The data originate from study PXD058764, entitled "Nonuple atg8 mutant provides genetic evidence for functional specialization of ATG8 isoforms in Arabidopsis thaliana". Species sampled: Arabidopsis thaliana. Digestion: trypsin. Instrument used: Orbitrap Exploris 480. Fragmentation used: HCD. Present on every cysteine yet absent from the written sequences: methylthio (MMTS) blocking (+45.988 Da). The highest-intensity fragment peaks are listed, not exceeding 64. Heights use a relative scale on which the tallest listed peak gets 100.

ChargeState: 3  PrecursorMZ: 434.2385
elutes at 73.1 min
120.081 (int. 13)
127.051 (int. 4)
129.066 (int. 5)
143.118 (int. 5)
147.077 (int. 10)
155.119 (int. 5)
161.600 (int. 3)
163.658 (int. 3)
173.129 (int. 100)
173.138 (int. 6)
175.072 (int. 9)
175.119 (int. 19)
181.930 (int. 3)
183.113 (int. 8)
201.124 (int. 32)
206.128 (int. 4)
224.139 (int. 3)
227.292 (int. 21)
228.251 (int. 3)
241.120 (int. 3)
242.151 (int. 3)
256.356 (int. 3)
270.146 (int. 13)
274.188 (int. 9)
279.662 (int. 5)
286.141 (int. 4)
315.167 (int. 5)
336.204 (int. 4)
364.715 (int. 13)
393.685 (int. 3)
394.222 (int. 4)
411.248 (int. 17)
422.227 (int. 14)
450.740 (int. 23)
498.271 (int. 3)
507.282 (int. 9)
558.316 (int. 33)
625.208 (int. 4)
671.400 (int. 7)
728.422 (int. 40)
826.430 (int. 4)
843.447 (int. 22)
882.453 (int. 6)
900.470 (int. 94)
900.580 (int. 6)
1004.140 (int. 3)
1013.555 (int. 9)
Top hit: ISSLGN(deam)GLFHVR
Confidence: very high
Formula: C58H93N17O17
Calculated monoisotopic mass: 1299.6935 Da
Precursor mass error: +0.1 ppm
Backbone bonds with an ion: 10 of 11
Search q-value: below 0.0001
Residues whose order the peaks leave open: I1-S2
Fragment matches:
- 120.081: Imm-F
- 147.077: internal-SS-CO
- 173.129: a2
- 175.072: internal-SS
- 175.119: y1
- 183.113: b2-H2O
- 201.124: b2
- 206.128: y3++
- 270.146: b3-H2O
- 274.188: y2
- 279.662: y4++
- 286.141: internal-LGN(deam)
- 336.204: y5++
- 364.715: y6++
- 394.222: y3-NH3
- 411.248: y3
- 422.227: y7++
- 450.740: y8++
- 507.282: y9++
- 558.316: y4
- 671.400: y5
- 728.422: y6
- 826.430: y7-NH3
- 843.447: y7
- 900.470: y8
- 1013.555: y9